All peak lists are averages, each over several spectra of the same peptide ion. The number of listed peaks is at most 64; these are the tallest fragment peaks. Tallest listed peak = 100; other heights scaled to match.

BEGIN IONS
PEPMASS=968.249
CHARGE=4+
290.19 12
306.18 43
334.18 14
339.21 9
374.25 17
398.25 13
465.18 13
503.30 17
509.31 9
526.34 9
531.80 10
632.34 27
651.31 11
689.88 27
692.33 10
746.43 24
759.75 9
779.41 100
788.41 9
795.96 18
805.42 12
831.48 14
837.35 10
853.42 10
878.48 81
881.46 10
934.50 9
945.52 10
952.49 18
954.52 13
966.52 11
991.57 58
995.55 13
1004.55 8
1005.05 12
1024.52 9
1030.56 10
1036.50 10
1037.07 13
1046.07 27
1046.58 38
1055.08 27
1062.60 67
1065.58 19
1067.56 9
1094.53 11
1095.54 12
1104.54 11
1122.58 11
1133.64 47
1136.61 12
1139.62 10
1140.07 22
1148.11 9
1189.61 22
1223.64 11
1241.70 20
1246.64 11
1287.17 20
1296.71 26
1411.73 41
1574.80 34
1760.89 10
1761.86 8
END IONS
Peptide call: VALN[+0.9840]KPDVAGLYHLVASGTTTWYDYAALVFEEARK, secure
PTMs: deamidation on N4
Chemical formula: C179H269N43O53
Calculated monoisotopic mass: 3868.9676 Da
Backbone bonds with an ion: 17 of 34
From protein: dTDP-4-dehydrorhamnose reductase (rfbD, P37760)
Location: 202-236
Order not shown by the fragments: V1-L14, S17-T19, A33-K35
Peaks accounted for: 374.25 is y3+, 503.30 is y4+, 632.34 is y5+, 779.41 is y6+, 878.48 is y7+, 991.57 is y8+, 1062.60 is y9+, 531.80 is y9++, 1133.64 is y10+, 1296.71 is y11+, 1411.73 is y12+, 1574.80 is y13+, 1760.89 is y14+, 1104.54 is y19++, 1140.07 is y20++, 1189.61 is y21++, 954.52 is b19++, 1005.05 is b20++, 1095.54 is y19-H2O++, 509.31 is b5-H2O+, 945.52 is b19-H2O++, 1046.58 is b21-H2O++, 1139.62 is b22-H2O++, 334.18 is internal GLY, 465.18 is internal WYD

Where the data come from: The sample material stems from Escherichia coli. Ions fragmented via HCD.